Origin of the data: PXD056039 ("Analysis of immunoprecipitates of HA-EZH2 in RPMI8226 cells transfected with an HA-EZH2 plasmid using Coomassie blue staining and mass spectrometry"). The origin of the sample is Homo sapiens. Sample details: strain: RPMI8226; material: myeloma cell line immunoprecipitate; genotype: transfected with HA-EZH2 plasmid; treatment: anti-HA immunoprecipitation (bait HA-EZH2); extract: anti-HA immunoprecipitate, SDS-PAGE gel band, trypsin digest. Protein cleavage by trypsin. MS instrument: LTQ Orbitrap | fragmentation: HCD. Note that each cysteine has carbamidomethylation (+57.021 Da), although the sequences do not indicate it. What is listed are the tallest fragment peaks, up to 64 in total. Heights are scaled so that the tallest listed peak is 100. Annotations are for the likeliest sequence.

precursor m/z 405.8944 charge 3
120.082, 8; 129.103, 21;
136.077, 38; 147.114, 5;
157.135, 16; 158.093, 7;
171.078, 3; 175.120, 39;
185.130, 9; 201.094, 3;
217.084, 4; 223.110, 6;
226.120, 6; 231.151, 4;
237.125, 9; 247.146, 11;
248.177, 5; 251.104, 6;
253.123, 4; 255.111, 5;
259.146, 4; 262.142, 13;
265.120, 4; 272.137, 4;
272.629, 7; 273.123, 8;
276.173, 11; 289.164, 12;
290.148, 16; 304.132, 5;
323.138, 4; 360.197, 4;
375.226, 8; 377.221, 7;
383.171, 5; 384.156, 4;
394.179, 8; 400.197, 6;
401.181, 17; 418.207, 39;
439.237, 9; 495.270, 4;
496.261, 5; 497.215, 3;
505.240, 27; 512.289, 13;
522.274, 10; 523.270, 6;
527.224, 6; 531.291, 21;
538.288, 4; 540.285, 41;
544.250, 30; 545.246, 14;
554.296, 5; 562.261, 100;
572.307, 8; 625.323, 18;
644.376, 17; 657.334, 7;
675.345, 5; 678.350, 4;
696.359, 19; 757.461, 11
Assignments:
| m/z | ion |
|---|---|
| 175.120 | y1 +R |
| 289.164 | y2 +N |
| 418.207 | y3 +E |
| 531.291 | y4 +L |
| 644.376 | y5 +L |
| 757.461 | y6 +L |
| 217.084 | b2 +TD |
| 572.307 | b5 +NKL |
| 158.093 | y1-NH3 |
| 272.137 | y2-NH3 |
| 400.197 | y3-H2O |
| 401.181 | y3-NH3 |
| 201.094 | y3-NH3++ |
| 554.296 | b5-H2O |
Likeliest peptide: TDNKLLLENR
Probability correct: 0.99
Other possibilities: none in contention
Monoisotopic mass: 1214.6619 Da | Explained intensity: 25% | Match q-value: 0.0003 | Observed mass: 1214.661 Da
Likely also present: LASYLDK (2+, m/z 405.22): y1 147.114, b2 185.130, y2 262.142, y3 375.226, y4 538.288, y5 625.323, y6 696.359